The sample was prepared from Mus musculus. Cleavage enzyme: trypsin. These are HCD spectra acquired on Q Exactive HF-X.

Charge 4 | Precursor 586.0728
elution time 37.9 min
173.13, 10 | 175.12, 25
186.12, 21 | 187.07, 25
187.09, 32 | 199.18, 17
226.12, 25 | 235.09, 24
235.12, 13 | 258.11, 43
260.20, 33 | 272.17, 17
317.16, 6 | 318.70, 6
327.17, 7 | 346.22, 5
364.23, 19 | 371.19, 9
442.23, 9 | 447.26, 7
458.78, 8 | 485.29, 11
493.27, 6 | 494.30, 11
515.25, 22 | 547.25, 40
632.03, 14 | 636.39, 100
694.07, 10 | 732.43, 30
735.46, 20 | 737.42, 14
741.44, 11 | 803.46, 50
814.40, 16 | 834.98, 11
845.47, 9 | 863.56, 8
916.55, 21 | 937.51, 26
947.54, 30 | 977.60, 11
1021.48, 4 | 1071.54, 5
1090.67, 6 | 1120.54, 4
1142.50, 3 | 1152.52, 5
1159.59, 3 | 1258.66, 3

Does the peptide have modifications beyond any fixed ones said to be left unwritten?
No, none.

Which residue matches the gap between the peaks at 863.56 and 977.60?
The distance between the peaks is 114.04, which fits the residue mass of asparagine (N), 114.04.

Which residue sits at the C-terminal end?
Arginine (R)

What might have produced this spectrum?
{"MMGKPQTSGAYVLNKVPVKHR": "firm"}

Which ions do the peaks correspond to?
  636.39 y5
  732.43 y13-NH3²⁺
  947.54 y17²⁺
  175.12 y1
  235.09 a2
  735.46 y6
  364.23 y9³⁺
  632.03 y17³⁺
  737.42 y20³⁺
  494.30 y13³⁺
  977.60 y8
  834.98 y15²⁺
  863.56 y7
  327.17 internal PQT
  318.70 y5²⁺
  317.16 internal MGK
  1152.52 b11

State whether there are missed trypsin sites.
Yes: after K15 and K19 (2 in all).

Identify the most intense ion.
m/z 636.39, ion y5, the last 5 residues (PVKHR), charge 1+.

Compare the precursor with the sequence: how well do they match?
The deviation from the calculated m/z of 586.0712 is +2.7 ppm.

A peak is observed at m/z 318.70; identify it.
The peak at m/z 318.70 comes from y5²⁺, that is, the last 5 residues (PVKHR), charge 2+.